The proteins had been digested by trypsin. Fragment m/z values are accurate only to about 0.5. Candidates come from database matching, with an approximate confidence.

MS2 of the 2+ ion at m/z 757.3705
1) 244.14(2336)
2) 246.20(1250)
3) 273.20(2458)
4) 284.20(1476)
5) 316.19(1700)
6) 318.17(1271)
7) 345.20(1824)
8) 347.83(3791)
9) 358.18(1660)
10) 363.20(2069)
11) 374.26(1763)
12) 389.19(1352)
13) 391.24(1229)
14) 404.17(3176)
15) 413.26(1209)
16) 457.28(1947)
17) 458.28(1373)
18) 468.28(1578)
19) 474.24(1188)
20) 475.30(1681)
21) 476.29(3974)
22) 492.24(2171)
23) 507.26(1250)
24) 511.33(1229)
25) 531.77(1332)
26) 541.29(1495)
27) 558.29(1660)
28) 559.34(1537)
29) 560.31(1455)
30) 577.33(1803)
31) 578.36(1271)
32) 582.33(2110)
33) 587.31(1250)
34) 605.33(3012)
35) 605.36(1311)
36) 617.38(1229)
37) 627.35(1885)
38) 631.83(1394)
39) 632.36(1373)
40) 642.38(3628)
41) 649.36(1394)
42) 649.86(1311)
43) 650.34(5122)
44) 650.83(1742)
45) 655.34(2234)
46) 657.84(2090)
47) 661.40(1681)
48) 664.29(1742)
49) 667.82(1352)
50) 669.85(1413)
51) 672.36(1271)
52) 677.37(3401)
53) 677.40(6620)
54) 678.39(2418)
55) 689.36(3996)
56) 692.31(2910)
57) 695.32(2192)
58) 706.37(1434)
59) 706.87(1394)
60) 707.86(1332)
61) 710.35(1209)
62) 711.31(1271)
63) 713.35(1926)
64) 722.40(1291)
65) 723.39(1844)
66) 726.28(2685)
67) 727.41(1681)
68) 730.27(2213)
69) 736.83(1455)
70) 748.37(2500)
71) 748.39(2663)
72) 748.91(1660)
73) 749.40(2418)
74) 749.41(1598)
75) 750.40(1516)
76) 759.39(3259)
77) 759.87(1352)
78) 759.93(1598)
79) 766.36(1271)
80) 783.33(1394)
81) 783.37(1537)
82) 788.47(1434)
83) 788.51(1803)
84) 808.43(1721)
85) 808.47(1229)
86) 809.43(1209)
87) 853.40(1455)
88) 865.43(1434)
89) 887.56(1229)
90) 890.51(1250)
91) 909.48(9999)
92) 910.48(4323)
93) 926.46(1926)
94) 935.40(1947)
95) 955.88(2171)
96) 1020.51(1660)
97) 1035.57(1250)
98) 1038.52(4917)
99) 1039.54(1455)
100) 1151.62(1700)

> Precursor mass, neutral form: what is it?
1512.726 Da = 2 × (m/z − 1.00728).

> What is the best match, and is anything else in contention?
{"GASFLETMTTTQAR": "confident"}

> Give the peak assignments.
246.20 -> y2, 345.20 -> b4-18, 363.20 -> b4, 374.26 -> y3, 457.28 -> y4-18, 475.30 -> y4, 476.29 -> b5, 558.29 -> y5-18, 577.33 -> a6, 587.31 -> b6-18, 605.33 -> b6, 677.40 -> y6, 678.39 -> y6 iso1, 706.37 -> b7, 748.39 -> parent-18^2+, 808.43 -> y7, 909.48 -> y8, 910.48 -> y8 iso1, 1020.51 -> y9-18, 1038.52 -> y9, 1151.62 -> y10

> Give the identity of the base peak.
The peak at m/z 909.48 is the ion y8, which here means the last 8 residues (TMTTTQAR), charge 1+.

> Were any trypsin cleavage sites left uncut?
None present.

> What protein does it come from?
Protein SYG1 (SYG1, P40528), residues 241 to 254.

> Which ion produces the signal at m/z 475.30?
That peak, m/z 475.30, is y4: the last 4 residues (TQAR), charge 1+.